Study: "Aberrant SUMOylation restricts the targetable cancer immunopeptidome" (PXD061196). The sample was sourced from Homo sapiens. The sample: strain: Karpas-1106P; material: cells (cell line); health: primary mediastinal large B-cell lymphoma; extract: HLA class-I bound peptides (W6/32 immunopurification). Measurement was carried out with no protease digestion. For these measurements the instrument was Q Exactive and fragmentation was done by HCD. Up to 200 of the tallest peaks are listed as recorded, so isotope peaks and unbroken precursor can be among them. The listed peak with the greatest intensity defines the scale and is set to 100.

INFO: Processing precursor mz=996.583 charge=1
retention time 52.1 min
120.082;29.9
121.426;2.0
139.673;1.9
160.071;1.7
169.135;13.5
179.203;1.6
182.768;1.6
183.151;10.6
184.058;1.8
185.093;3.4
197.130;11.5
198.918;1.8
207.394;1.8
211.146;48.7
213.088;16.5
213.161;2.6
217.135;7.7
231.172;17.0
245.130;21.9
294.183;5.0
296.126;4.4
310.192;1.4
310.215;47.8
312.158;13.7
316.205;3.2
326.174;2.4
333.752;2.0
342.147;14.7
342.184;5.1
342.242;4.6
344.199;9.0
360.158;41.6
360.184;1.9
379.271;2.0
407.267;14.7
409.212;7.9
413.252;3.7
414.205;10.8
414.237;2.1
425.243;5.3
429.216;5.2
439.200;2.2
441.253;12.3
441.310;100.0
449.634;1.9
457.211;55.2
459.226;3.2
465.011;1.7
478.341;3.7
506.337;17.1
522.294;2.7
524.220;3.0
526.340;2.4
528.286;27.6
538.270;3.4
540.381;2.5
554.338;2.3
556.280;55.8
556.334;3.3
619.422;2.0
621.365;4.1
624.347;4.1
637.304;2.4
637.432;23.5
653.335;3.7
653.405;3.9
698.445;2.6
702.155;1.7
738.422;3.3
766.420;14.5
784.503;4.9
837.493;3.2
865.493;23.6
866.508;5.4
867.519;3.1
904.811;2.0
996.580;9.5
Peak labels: y2 +VI = 231.17, y4 +PL = 441.31, y5 +V = 540.38, y6 +P = 637.43, y7 +F = 784.50, b2 +DP = 213.09, b3 +F = 360.16, b4 +P = 457.21, b5 +V = 556.28, b6 +P = 653.34, b7 +L = 766.42, b8 +V = 865.49, y2-H2O = 213.16, b4-H2O = 439.20, b5-H2O = 538.27, a2 = 185.09, a4 = 429.22, a5 = 528.29, a7 = 738.42, a8 = 837.49, prec = 996.58, int(PV-CO) = 169.14, int(PL-CO) = 183.15, int(PV) = 197.13, int(PL) = 211.15, int(PF-CO) = 217.14, int(PF) = 245.13, int(PVP) = 294.18, int(VPL) = 310.22, int(PFP) = 342.18, int(FPV) = 344.20, int(PVPL) = 407.27, int(PFPV) = 441.25, int(PVPLV) = 506.34, F immonium = 120.08
Ranking:
* DPFPVPLVI (0.99)
Share of listed intensity explained: 82%
Cleavages seen: 7 of 8
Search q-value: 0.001
Species: Homo sapiens
Precursor neutral mass: 995.576 Da
Order taken from the database: D1-P2